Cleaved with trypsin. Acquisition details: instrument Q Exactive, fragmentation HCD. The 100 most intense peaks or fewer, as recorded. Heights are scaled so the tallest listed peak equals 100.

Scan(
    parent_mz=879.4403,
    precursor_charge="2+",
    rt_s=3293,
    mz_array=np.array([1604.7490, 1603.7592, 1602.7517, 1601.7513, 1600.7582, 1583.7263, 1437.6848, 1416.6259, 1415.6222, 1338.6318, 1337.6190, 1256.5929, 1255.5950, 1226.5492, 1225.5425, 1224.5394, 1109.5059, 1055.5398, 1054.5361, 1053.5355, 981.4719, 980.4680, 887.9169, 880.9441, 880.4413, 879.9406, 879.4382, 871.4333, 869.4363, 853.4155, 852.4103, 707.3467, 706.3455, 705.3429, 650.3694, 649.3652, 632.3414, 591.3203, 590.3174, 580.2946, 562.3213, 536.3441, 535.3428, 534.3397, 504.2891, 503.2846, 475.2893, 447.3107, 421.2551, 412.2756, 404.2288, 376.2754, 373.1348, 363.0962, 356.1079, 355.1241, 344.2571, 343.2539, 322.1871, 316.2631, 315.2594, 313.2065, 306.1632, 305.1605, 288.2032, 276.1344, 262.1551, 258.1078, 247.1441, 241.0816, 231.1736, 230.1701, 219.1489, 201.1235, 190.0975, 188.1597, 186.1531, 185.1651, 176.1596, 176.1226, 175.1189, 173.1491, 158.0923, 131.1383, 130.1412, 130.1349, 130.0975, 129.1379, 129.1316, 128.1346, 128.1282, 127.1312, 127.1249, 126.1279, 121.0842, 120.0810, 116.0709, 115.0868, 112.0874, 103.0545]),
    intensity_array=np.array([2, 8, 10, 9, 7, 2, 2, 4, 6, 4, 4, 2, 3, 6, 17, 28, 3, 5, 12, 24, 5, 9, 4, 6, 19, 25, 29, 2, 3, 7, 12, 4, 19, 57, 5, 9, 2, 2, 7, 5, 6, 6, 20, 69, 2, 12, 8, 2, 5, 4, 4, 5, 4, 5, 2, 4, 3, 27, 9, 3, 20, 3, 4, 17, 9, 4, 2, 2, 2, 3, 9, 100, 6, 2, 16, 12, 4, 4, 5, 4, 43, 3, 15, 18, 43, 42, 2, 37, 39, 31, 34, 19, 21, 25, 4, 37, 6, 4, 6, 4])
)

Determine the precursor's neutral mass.
The expression (m/z − 1.00728) × 2 evaluates to 1756.866 Da.

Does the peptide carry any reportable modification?
Yes, the following: a TMT 6/10/11-plex tag on the N-terminus and carbamidomethylation on C2.

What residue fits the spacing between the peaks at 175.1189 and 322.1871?
The gap comes to 147.0682. The residue that fits is phenylalanine (F), residue mass 147.0684.

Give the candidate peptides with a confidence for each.
[TMT6plex]-LC[Carbamidomethyl]SDFQEDIVFR, 0.99

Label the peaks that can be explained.
m/z 112.0874: Imm-R-NH3
m/z 120.0810: Imm-F
m/z 121.0842: Imm-F M+1
m/z 126.1279: tag reporter
m/z 127.1249: tag reporter
m/z 127.1312: tag reporter
m/z 128.1282: tag reporter
m/z 128.1346: tag reporter
m/z 129.1316: tag reporter
m/z 129.1379: tag reporter
m/z 130.1349: tag reporter
m/z 130.1412: tag reporter
m/z 131.1383: tag reporter
m/z 158.0923: y1-NH3
m/z 175.1189: y1
m/z 176.1226: y1 M+1
m/z 219.1489: internal VF-CO
m/z 230.1701: cleaved tag
m/z 231.1736: cleaved tag M+1
m/z 247.1441: internal VF
m/z 258.1078: internal QE
m/z 276.1344: internal FQ
m/z 305.1605: y2-NH3
m/z 306.1632: y2-NH3 M+1
m/z 315.2594: a1
m/z 316.2631: a1 M+1
m/z 322.1871: y2
m/z 343.2539: b1
m/z 344.2571: b1 M+1
m/z 355.1241: internal QED-H2O
m/z 363.0962: internal C[Carbamidomethyl]SD
m/z 373.1348: internal QED
m/z 404.2288: y3-NH3
m/z 421.2551: y3
m/z 475.2893: a2
m/z 503.2846: b2
m/z 504.2891: b2 M+1
m/z 534.3397: y4
m/z 535.3428: y4 M+1
m/z 536.3441: y4 M+2
m/z 562.3213: a3
m/z 590.3174: b3
m/z 591.3203: b3 M+1
m/z 632.3414: y5-NH3
m/z 649.3652: y5
m/z 650.3694: y5 M+1
m/z 705.3429: b4
m/z 706.3455: b4 M+1
m/z 707.3467: b4 M+2
m/z 852.4103: b5
m/z 853.4155: b5 M+1
m/z 879.4382: precursor 2+
m/z 879.9406: precursor 2+ M+1
m/z 880.4413: precursor 2+ M+2
m/z 880.9441: precursor 2+ M+3
m/z 980.4680: b6
m/z 981.4719: b6 M+1
m/z 1053.5355: y8
m/z 1054.5361: y8 M+1
m/z 1055.5398: y8 M+2
m/z 1109.5059: b7
m/z 1224.5394: b8
m/z 1225.5425: b8 M+1
m/z 1226.5492: b8 M+2
m/z 1255.5950: y10
m/z 1256.5929: y10 M+1
m/z 1337.6190: b9
m/z 1338.6318: b9 M+1
m/z 1415.6222: y11
m/z 1416.6259: y11 M+1